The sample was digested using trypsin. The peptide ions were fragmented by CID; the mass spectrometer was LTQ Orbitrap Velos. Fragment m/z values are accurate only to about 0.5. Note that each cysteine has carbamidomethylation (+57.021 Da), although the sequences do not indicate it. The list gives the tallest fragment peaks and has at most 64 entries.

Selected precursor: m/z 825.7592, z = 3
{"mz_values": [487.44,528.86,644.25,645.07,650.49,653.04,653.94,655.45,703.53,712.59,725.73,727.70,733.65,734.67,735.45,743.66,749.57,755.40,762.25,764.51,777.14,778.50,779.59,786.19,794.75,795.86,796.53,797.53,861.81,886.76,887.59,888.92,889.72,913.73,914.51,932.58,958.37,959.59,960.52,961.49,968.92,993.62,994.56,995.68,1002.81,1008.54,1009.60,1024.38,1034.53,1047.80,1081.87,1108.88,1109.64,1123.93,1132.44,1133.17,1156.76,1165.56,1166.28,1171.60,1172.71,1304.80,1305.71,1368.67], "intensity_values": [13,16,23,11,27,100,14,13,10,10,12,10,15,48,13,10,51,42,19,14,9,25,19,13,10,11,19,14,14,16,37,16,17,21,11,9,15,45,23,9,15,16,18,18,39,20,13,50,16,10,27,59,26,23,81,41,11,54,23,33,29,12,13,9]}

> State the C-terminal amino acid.
It is lysine (K).

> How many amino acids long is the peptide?
21 residues in total.

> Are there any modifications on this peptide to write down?
None to report.

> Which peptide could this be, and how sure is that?
LVPVMYTGFYPVDSQQYNLLK (0.99)

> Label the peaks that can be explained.
  487.44 y(4)
  650.49 y(5)
  653.04 y(11)++
  703.53 b(6)
  734.67 y(12)++
  778.50 y(6)
  913.73 b(16)++
  993.62 y(8)
  1008.54 b(9)
  1009.60 b(9) isotope
  1108.88 b(19)++
  1132.44 y(19)++
  1165.56 b(20)++
  1171.60 b(10)
  1172.71 b(10) isotope
  1304.80 y(11)

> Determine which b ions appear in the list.
b6, b9, b10, b16, b19 and b20.

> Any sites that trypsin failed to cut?
There are none.

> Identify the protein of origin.
Elongation factor 4 (lepA, Q9ZHZ8, Mesomycoplasma hyopneumoniae), residues 289 to 309.

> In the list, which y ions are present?
y4, y5, y6, y8, y11, y12 and y19.